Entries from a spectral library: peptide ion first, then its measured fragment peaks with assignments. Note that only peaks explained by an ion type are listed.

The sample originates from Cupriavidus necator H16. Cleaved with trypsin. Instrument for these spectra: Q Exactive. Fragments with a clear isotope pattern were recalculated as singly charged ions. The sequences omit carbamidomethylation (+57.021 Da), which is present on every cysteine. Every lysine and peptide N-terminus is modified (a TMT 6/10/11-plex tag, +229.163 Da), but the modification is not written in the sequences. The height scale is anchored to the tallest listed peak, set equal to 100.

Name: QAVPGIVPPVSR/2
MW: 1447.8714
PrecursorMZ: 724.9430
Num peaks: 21
112.09 7 imm R-NH3
155.08 6 int. PG
175.12 30 y1
230.17 100 whole tag
268.17 7 int. AVP
294.18 9 int. VPP
330.24 13 a1
358.23 43 b1
401.27 12 a2
429.27 77 b2
500.34 18 a3
528.34 66 b3
538.30 28 y5-NH3
555.33 31 y5
654.39 6 y6
682.41 9 b5
795.50 20 b6
894.56 17 b7
921.55 92 y9
1020.62 18 y10
1091.66 19 y11
Confidence in the match: firm

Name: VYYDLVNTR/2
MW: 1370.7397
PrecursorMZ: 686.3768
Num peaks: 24
112.09 5 imm R-NH3
136.08 12 imm Y
158.09 9 y1-NH3
175.12 28 y1
230.17 61 whole tag
259.14 5 y2-NH3
276.17 5 y2
301.25 18 a1
329.24 22 b1
373.19 8 y3-NH3
390.21 3 y3
442.16 7 int. YYD
489.28 2 y4
492.30 11 b2
602.36 40 y5
655.37 5 b3
717.39 4 y6
770.39 47 b4
880.46 6 y7
883.48 19 b5
982.55 8 b6
1043.52 21 y8
1096.59 4 b7
1371.75 100 precursor
Confidence in the match: firm

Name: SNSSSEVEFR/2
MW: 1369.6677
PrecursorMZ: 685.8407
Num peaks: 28
102.06 3 imm E
112.09 3 imm R-NH3
120.08 7 imm F
158.09 7 y1-NH3
175.12 20 y1
230.17 16 whole tag
289.21 3 a1
305.16 4 y2-NH3
317.20 4 b1
322.19 22 y2
431.25 2 b2
518.28 2 b3
550.30 5 y4
605.31 3 b4
674.33 1 b5-H2O
676.84 4 precursor-H2O 2+
692.34 4 b5
793.39 4 a6
803.38 1 b6-H2O
821.39 15 b6
853.41 1 y7
892.46 2 a7
920.45 6 b7
940.44 2 y8
1021.50 2 a8
1049.50 10 b8
1054.48 4 y9
1370.68 100 precursor
Confidence in the match: firm